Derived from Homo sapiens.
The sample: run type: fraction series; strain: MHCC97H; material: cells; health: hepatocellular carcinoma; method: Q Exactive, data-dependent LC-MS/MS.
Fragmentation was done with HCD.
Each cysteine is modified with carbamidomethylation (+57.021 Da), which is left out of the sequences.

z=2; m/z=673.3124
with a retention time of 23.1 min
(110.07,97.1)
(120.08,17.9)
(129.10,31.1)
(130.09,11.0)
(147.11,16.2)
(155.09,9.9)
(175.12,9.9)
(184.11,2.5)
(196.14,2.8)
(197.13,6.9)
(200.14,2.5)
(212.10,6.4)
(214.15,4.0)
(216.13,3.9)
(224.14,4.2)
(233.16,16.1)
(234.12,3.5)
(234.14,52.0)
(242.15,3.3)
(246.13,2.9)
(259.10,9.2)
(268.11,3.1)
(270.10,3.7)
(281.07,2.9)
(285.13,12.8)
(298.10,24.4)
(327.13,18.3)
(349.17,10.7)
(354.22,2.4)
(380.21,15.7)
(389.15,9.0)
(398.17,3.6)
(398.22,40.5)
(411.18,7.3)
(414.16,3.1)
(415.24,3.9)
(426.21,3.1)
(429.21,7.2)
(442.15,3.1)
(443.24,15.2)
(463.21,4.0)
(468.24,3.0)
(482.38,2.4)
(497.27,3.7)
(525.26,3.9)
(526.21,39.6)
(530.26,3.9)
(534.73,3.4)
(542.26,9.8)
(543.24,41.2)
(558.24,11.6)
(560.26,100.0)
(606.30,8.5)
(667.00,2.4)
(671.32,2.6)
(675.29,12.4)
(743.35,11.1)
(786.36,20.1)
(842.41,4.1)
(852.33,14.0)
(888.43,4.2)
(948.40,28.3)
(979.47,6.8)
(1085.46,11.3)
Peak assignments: y1 = 147.11, y2 = 234.14, y3 = 349.17, y4 = 463.21, y5 = 560.26, y6 = 675.29, y8 = 948.40, y9 = 1085.46, y9 2+ = 543.24, b3 = 398.22, b4 = 558.24, b5 = 671.32, b6 = 786.36, y1-H2O = 129.10, y1-NH3 = 130.09, y2-H2O = 216.13, y5-H2O = 542.26, y9-NH3 2+ = 534.73, b3-H2O = 380.21, a2 = 233.16, a4 = 530.26, PN-CO internal = 184.11, PN internal = 212.10, HC-CO internal = 270.10, FH internal = 285.13, HC internal = 298.10, DPN internal = 327.13, CID internal = 389.15, HCI internal = 411.18, PNDS internal = 414.16, DPND internal = 442.15, HCID internal = 526.21, imm H = 110.07, imm F = 120.08
Likeliest peptide: LFHCIDPNDSK
Assignment confidence: secure
Runners-up: none
Mods: only the fixed ones | Calculated mass: 1344.6132 Da | Bond coverage: 9 of 10 | Protein match: Prostaglandin E synthase 3 (PTGES3, Q15185) | Location: 55-65